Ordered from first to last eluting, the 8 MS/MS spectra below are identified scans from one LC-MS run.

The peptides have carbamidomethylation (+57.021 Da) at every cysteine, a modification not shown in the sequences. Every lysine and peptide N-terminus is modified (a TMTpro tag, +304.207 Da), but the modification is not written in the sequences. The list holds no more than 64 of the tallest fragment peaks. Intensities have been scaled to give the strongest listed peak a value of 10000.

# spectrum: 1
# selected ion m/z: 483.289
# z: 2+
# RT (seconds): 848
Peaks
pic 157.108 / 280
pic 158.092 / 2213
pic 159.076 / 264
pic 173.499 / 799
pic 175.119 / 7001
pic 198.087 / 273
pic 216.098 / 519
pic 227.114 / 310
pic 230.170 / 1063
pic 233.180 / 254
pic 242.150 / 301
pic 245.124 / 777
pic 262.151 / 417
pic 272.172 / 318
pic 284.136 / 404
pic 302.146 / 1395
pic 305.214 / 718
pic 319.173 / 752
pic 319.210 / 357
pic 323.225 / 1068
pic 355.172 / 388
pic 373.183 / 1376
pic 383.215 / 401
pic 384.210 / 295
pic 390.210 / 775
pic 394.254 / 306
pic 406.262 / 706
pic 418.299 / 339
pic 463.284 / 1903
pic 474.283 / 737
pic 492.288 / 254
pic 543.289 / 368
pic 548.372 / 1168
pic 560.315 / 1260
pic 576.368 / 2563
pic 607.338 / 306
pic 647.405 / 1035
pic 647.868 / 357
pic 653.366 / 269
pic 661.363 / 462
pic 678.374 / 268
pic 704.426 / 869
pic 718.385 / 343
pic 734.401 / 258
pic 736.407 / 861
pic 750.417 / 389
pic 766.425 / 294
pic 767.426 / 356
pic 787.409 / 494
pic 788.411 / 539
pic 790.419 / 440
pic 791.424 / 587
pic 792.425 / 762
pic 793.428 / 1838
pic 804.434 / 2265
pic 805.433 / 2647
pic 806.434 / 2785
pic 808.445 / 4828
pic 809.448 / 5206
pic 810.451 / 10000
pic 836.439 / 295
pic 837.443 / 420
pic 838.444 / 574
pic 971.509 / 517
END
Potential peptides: {"TGIAGSR": "99%"}
Peak identities:
157.11,y1-H2O
158.09,y1-NH3
175.12,y1
198.09,int AGS-H2O
216.10,int AGS
242.15,int GIA
245.12,y2-NH3
262.15,y2
302.15,y3-NH3
305.21,cleaved tag
319.17,y3
373.18,y4-NH3
390.21,y4
406.26,b1
463.28,b2
474.28,parent-H2O++
543.29,y6-NH3
548.37,a3
560.32,y6
576.37,b3
647.41,b4
704.43,b5

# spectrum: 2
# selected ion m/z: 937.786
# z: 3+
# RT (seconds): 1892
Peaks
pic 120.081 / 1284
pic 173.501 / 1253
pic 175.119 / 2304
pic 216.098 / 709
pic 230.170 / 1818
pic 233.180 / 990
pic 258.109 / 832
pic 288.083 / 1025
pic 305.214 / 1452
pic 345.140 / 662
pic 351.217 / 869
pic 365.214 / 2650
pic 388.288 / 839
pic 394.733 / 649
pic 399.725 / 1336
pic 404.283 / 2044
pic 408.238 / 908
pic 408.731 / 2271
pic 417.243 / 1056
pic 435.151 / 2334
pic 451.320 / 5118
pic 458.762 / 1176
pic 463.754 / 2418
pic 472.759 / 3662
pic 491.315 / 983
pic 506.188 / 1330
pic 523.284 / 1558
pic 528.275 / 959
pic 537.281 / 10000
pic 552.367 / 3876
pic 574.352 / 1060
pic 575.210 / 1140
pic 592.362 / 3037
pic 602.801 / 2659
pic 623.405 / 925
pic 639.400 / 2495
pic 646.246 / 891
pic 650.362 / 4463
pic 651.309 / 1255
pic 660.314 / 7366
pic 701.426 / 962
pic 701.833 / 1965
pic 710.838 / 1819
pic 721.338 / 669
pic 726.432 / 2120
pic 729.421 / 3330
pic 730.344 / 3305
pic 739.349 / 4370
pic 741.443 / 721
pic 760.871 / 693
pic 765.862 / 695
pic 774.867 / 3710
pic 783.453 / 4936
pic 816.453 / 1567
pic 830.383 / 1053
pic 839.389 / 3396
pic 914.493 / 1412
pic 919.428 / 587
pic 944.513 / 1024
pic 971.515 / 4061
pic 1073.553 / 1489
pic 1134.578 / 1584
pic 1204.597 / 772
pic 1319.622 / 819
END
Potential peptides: {"VSTHSQEMDTGAEYGMGSSTK": "99%"}
Peak identities:
216.10,int SQ
258.11,int QE
305.21,cleaved tag
345.14,int SQE
365.21,b4++
399.73,b5-H2O++
404.28,b1
408.73,b5++
451.32,y1
463.75,b6-H2O++
472.76,b6++
491.32,b2
528.28,b7-H2O++
537.28,b7++
552.37,y2
574.35,b3-H2O
592.36,b3
602.80,b8++
639.40,y3
651.31,b9-H2O++
660.31,b9++
701.43,a4
701.83,b10-H2O++
710.84,b10++
726.43,y4
729.42,b4
730.34,b11-H2O++
739.35,b11++
765.86,b12-H2O++
774.87,b12++
783.45,y5
816.45,b5
830.38,b13-H2O++
839.39,b13++
914.49,y6
944.51,b6
971.52,y7
1073.55,b7
1134.58,y8
1204.60,b8
1319.62,b9

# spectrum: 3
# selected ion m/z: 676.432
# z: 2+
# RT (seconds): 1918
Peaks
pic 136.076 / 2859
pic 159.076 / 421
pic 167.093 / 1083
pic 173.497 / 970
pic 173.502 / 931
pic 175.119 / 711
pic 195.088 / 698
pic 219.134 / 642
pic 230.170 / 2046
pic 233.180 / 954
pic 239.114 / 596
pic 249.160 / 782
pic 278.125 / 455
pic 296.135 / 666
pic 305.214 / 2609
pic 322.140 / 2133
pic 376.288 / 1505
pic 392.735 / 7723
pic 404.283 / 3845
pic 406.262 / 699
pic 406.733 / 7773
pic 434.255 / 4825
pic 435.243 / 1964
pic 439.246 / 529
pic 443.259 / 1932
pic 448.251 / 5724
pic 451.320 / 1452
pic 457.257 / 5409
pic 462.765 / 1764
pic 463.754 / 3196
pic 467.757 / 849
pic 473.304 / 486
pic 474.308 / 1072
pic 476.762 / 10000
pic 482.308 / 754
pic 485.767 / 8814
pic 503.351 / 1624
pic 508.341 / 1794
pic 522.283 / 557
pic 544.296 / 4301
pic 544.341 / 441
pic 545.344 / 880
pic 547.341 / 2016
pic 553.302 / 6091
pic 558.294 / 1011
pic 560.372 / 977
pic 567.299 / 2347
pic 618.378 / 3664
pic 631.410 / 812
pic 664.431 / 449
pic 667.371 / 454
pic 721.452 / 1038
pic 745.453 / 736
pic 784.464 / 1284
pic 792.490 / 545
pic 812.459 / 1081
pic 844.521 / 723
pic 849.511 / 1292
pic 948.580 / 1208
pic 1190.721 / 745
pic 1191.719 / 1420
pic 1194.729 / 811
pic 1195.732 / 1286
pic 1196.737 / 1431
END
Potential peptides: {"VVGAGGVGK": "90%"}
Peak identities:
305.21,cleaved tag
376.29,a1
404.28,b1
451.32,y1
503.35,b2
508.34,y2
560.37,b3
631.41,b4
664.43,y4
721.45,y5
745.45,b6
792.49,y6
844.52,b7
849.51,y7
948.58,y8

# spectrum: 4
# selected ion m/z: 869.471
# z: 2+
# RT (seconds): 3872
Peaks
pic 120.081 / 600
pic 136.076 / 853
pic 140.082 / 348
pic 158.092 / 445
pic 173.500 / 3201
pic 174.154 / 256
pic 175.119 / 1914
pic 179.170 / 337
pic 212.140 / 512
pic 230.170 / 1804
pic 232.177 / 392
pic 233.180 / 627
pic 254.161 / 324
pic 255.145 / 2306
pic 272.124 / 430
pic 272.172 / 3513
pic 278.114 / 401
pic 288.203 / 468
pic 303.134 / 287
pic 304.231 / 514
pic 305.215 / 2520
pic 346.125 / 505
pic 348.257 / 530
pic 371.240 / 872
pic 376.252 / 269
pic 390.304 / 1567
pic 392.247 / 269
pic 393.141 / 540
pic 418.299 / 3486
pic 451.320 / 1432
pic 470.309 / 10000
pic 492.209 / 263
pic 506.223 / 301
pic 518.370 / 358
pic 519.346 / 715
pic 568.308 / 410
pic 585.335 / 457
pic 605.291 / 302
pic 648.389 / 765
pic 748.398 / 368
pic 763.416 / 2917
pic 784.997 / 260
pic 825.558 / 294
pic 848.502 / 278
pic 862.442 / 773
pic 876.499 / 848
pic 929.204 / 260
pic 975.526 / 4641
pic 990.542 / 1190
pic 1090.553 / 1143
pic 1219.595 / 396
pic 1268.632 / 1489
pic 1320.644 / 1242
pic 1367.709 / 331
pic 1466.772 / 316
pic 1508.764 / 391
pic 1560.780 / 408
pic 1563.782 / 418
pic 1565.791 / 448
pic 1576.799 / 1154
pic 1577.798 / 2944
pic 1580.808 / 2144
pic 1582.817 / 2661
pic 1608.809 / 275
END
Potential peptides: {"LTEDLNYDVVPR": "99%"}
Peak identities:
136.08,Imm-Y
158.09,y1-NH3
175.12,y1
254.16,y2-H2O
255.15,y2-NH3
272.17,y2
278.11,int NY
305.22,cleaved tag
346.13,int TED
371.24,y3
390.30,a1
393.14,int NYD
418.30,b1
470.31,y4
492.21,int NYDV
506.22,int DLNY
519.35,b2
568.31,y5-NH3
585.34,y5
648.39,b3
748.40,y6
763.42,b4
848.50,a5
862.44,y7
876.50,b5
975.53,y8
990.54,b6
1090.55,y9
1219.60,y10
1268.63,b8
1320.64,y11
1367.71,b9
1466.77,b10

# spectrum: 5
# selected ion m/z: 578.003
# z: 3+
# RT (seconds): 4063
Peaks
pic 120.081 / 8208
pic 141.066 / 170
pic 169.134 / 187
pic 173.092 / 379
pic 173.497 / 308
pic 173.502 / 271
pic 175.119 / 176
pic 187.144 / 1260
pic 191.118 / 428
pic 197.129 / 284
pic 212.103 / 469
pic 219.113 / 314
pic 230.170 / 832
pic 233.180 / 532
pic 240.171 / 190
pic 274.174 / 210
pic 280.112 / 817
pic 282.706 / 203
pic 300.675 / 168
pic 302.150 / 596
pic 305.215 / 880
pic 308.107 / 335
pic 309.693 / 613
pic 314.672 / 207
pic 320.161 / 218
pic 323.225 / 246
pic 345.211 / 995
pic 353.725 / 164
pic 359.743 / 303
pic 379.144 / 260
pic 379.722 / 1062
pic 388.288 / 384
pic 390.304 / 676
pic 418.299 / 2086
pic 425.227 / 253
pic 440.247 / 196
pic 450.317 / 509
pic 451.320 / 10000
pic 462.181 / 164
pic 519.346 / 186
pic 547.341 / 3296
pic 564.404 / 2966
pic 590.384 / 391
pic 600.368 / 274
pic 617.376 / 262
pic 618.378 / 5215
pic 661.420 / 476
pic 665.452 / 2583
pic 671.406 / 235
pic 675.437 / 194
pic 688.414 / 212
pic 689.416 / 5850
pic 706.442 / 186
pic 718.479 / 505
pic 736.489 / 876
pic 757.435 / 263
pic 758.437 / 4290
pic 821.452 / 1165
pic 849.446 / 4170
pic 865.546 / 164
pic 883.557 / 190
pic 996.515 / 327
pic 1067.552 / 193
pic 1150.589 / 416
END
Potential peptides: {"IEAACFATIK": "99%"}
Peak identities:
120.08,Imm-F
173.09,int AT
191.12,int FA-CO
219.11,int FA
280.11,int CF-CO
282.71,y2++
302.15,int FAT-H2O
305.22,cleaved tag
308.11,int CF
320.16,int FAT
359.74,y4-H2O++
379.14,int ACF
390.30,a1
418.30,b1
451.32,y1
519.35,a2
547.34,b2
564.40,y2
590.38,a3
600.37,b3-H2O
618.38,b3
661.42,a4
665.45,y3
671.41,b4-H2O
689.42,b4
718.48,y4-H2O
736.49,y4
821.45,a5
849.45,b5
865.55,y5-H2O
883.56,y5
996.52,b6
1067.55,b7
1150.59,b8-H2O

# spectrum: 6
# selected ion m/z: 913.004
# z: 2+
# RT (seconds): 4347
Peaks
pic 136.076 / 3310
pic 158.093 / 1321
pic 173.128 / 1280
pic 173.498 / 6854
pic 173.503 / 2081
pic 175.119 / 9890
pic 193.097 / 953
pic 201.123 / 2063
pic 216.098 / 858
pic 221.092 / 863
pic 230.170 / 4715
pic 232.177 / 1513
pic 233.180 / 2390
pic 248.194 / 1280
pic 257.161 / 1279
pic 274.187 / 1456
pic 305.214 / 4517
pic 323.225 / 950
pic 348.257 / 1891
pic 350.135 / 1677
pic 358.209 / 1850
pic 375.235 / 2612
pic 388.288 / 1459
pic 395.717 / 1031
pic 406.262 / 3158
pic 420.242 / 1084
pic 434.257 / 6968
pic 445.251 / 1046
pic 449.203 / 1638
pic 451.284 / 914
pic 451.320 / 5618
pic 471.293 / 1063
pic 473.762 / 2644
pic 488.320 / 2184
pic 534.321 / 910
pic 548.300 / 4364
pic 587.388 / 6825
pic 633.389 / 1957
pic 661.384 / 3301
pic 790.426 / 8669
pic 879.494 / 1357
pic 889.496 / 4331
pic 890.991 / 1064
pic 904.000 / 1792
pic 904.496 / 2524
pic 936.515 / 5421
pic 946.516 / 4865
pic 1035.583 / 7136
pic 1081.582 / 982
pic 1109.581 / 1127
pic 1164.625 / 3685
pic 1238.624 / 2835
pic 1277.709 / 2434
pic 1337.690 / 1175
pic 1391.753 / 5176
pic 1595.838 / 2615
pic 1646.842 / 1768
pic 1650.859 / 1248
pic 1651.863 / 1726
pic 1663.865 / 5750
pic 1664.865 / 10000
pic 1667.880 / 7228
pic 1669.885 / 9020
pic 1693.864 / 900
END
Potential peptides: {"ENLEVGYEVLTVR": "99%"}
Peak identities:
136.08,Imm-Y
158.09,y1-NH3
173.13,int TV-CO
175.12,y1
193.10,int GY-CO
201.12,int TV
221.09,int GY
257.16,y2-NH3
274.19,y2
305.21,cleaved tag
350.14,int GYE
358.21,y3-NH3
375.24,y3
406.26,a1
434.26,b1
449.20,int EVGY
471.29,y4-NH3
488.32,y4
548.30,b2
587.39,y5
633.39,a3
661.38,b3
790.43,b4
879.49,y7
889.50,b5
904.00,parent-H2O++
904.50,parent-NH3++
936.52,y8
946.52,b6
1035.58,y9
1081.58,a7
1109.58,b7
1164.63,y10
1238.62,b8
1277.71,y11
1337.69,b9
1391.75,y12

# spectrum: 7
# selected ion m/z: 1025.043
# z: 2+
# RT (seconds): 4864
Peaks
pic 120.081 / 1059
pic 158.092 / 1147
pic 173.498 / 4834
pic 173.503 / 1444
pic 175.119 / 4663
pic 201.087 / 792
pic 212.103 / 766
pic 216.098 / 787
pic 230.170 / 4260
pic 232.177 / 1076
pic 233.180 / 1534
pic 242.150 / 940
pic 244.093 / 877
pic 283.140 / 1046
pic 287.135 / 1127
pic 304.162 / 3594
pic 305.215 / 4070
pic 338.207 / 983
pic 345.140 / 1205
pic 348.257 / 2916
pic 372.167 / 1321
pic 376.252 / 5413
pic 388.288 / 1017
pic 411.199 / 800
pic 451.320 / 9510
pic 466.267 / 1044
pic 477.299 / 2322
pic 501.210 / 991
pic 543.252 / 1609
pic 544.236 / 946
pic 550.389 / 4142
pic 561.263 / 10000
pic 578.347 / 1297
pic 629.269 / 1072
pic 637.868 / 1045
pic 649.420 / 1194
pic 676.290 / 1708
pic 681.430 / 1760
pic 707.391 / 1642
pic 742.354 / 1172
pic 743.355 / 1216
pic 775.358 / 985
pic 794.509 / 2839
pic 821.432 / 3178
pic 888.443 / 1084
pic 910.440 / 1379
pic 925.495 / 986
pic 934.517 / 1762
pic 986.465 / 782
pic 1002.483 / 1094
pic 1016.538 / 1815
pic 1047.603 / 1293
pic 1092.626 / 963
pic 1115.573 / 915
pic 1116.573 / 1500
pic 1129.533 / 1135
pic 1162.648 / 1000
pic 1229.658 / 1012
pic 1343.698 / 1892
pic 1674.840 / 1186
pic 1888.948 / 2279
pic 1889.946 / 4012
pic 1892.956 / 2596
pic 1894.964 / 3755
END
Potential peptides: {"ATTENLLNLVDQEER": "99%"}
Peak identities:
158.09,y1-NH3
175.12,y1
287.14,y2-NH3
304.16,y2
305.22,cleaved tag
345.14,int TEN
348.26,a1
376.25,b1
477.30,b2
543.25,y4-H2O
544.24,y4-NH3
561.26,y4
578.35,b3
676.29,y5
707.39,b4
775.36,y6
821.43,b5
888.44,y7
934.52,b6
1002.48,y8
1016.54,parent-NH3++
1047.60,b7
1115.57,y9

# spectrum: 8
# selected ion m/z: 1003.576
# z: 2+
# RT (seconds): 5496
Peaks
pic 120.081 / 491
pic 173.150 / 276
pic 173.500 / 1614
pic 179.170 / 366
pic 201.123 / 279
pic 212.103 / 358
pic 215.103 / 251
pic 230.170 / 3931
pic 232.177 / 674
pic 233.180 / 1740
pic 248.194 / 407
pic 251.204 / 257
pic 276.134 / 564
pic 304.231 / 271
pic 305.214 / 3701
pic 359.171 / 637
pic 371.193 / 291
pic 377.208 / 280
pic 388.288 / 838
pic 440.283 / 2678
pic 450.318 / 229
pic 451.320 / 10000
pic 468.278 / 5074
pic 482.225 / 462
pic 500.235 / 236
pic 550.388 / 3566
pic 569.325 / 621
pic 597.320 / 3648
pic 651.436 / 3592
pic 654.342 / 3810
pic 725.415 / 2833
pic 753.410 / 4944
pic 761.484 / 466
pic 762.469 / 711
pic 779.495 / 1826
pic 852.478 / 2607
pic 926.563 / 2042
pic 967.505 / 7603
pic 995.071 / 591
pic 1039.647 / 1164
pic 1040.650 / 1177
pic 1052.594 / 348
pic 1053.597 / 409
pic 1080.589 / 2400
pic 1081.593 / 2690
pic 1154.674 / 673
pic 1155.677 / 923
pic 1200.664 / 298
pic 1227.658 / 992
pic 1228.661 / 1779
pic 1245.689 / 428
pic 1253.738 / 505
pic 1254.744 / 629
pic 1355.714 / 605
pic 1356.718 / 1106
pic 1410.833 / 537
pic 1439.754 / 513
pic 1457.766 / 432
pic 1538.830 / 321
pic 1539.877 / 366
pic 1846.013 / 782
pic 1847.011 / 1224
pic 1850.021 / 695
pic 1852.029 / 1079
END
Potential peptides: {"YEGVVDIFQTVK": "99%"}
Peak identities:
120.08,Imm-F
201.12,int TV
215.10,int VD
276.13,int FQ
305.21,cleaved tag
371.19,int GVVD
440.28,a1
451.32,y1
468.28,b1
550.39,y2
569.33,a2
597.32,b2
651.44,y3
654.34,b3
725.42,a4
753.41,b4
761.48,y4-H2O
762.47,y4-NH3
779.50,y4
852.48,b5
926.56,y5
967.51,b6
995.07,parent-NH3++
1039.65,y6
1040.65,y6 13C
1052.59,a7
1053.60,a7 13C
1080.59,b7
1081.59,b7 13C
1154.67,y7
1155.68,y7 13C
1227.66,b8
1253.74,y8
1254.74,y8 13C
1355.71,b9

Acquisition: The sample under study is from Rattus norvegicus. Conditions of this sample: material: whole brain. Protease: trypsin. Fragmentation by HCD; spectra measured on Orbitrap Fusion.